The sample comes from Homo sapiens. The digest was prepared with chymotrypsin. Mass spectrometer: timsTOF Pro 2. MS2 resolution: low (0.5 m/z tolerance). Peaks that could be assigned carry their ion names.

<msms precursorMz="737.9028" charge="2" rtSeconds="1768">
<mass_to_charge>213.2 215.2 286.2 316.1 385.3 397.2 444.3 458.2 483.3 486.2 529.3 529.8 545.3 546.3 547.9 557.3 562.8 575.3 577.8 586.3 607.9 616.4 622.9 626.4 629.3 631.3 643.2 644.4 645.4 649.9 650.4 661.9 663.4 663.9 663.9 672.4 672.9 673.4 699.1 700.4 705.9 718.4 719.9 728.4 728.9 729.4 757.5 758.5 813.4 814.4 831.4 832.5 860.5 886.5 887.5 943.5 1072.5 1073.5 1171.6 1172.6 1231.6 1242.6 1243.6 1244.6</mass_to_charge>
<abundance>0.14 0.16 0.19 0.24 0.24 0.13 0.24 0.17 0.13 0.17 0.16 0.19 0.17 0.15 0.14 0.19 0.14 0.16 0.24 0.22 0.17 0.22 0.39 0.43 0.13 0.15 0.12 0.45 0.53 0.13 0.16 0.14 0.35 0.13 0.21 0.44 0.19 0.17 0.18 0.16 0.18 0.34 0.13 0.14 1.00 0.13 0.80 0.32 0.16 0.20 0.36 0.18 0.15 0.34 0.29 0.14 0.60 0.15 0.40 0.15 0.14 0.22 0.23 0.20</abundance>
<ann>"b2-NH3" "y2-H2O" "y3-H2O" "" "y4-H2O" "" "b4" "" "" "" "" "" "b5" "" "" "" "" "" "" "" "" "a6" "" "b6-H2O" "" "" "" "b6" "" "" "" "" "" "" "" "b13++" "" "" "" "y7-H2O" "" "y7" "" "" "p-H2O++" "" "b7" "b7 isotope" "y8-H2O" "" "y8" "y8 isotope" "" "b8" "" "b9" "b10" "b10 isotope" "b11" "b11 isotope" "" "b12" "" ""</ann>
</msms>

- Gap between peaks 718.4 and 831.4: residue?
  A residue mass of 113.1, that of leucine or isoleucine (L/I), matches the observed gap of 113.0.

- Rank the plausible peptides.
  TKDVTVIEGEVATI - secure

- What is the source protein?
  Cell adhesion molecule 1 (CADM1, Q9BY67), residues 49 to 62.

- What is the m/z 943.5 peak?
  The ion at m/z 943.5 is b9, corresponding to the first 9 residues (TKDVTVIEG), charge 1+.